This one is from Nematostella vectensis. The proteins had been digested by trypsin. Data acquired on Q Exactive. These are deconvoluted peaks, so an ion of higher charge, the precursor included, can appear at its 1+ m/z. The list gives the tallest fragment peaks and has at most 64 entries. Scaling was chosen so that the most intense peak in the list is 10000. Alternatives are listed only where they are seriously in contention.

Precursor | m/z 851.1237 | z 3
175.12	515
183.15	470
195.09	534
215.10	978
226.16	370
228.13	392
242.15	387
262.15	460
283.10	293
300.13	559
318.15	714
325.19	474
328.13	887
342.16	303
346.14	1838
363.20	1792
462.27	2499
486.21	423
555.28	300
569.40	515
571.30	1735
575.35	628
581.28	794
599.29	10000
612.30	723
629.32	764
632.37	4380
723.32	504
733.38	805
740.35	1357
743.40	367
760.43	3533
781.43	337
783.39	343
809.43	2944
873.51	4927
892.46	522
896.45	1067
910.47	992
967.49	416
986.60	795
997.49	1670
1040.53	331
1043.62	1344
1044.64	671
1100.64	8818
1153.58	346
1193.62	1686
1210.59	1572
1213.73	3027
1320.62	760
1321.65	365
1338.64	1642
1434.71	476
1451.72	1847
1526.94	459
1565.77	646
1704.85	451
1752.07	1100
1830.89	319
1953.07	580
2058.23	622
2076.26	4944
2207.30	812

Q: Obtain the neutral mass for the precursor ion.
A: Multiplying (m/z − 1.00728) by 3 gives a neutral mass of 2550.349 Da.

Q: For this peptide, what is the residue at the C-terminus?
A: That is arginine (R).

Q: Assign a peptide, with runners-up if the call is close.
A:
- HGFSGIPITENGQLGGILQGIVTSR: 99%

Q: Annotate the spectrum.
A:
mz,ion
175.12,y1
195.09,b2
228.13,LGG internal
242.15,QL internal
262.15,y2
300.13,NGQ internal
342.16,b3
363.20,y3
462.27,y4
486.21,b5
555.28,PITEN internal
571.30,a6
575.35,y5
581.28,b6-H2O
599.29,b6
612.30,PITENG internal
632.37,y6
743.40,y7-NH3
760.43,y7
781.43,a8
783.39,b16++
809.43,b8
873.51,y8
910.47,b9
986.60,y9
1043.62,y10
1100.64,y11
1210.59,b12
1213.73,y12
1320.62,b13-H2O
1338.64,b13
1434.71,b14-NH3
1451.72,b14
1565.77,b16
1953.07,y19

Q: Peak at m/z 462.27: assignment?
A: m/z 462.27 is labelled y4, which refers to the last 4 residues (VTSR), charge 1+.

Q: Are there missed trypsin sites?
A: No missed cleavages.

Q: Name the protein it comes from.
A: Inosine-5'-monophosphate dehydrogenase (NEMVEDRAFT_v1g177384, A7RG06), residues 137 to 161.